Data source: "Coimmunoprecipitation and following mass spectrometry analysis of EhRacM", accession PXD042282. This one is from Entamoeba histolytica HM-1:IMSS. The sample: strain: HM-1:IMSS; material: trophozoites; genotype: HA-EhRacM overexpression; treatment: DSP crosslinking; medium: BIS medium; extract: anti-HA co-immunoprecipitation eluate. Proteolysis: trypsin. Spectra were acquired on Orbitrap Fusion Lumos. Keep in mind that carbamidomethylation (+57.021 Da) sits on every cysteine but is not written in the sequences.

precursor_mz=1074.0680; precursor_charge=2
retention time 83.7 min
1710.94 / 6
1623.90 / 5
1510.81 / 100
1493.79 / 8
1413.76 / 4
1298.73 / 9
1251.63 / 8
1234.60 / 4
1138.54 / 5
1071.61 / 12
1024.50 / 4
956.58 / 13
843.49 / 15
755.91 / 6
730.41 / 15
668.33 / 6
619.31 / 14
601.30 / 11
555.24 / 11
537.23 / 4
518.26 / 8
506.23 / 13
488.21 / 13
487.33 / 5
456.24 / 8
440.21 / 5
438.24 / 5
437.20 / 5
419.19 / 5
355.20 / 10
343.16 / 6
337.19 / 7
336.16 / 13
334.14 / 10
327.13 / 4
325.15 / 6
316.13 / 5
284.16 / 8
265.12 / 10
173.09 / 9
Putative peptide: TAYTSLPDNLDILNENILK [0.99]
Chemical formula: C95H155N23O33
Monoisotopic mass: 2146.1158 Da
Precursor error: +2.6 ppm
Matched intensity: 72%
Protein: Poly(A) polymerase (16.t00038, Q51D88)
Position in protein: 136-154
Marked peaks:
* 173.09 = b2
* 265.12 = internal YT
* 327.13 = internal PDN
* 336.16 = b3
* 343.16 = internal DNL
* 419.19 = b4-18
* 437.20 = b4
* 440.21 = internal LPDN
* 456.24 = internal NLDI
* 487.33 = y4
* 506.23 = b5-18
* 555.24 = internal PDNLD
* 619.31 = b6-18
* 668.33 = internal PDNLDI
* 730.41 = y6
* 755.91 = y13^2
* 843.49 = y7
* 956.58 = y8
* 1071.61 = y9
* 1298.73 = y11
* 1413.76 = y12
* 1493.79 = y13-17
* 1510.81 = y13
* 1623.90 = y14